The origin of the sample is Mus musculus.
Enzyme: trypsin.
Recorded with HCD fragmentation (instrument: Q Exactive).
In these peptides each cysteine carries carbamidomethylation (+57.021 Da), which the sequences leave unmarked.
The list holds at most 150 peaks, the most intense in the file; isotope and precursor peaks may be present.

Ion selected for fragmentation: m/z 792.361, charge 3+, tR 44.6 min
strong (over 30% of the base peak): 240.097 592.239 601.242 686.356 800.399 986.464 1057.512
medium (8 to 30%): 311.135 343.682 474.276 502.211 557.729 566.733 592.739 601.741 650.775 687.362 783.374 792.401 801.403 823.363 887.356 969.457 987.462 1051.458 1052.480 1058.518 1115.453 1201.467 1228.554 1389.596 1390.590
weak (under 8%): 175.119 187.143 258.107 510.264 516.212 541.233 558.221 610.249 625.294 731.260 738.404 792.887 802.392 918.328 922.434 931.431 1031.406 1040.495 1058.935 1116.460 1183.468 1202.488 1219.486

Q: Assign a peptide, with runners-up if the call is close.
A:
1. M[Oxidation]SQSHEDSLTSVAWNPDGK[GG]R [0.99]

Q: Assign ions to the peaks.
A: 175.12: y_1; 343.68: y_5 2+; 474.28: y_3; 516.21: b_9 2+; 557.73: b_10-H2O 2+; 558.22: b_10-NH3 2+; 566.73: b_10 2+; 601.24: b_11-H2O 2+; 601.74: b_11-H2O 2+ isotope; 610.25: b_11 2+; 650.78: b_12-H2O 2+; 686.36: y_5; 687.36: y_5 isotope; 783.37: y_6-NH3; 800.40: y_6; 801.40: y_6 isotope; 918.33: b_8; 969.46: y_7-NH3; 986.46: y_7; 987.46: y_7 isotope; 1031.41: b_9; 1040.50: y_8-NH3; 1057.51: y_8; 1058.52: y_8 isotope; 1201.47: b_11-H2O; 1219.49: b_11; 1389.60: b_13; 1390.59: b_13 isotope

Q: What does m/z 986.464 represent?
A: m/z 986.464 is labelled y_7, which refers to the last 7 residues (WNPDGKR), charge 1+.

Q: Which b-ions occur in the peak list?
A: b8, b9, b10, b11 and b13.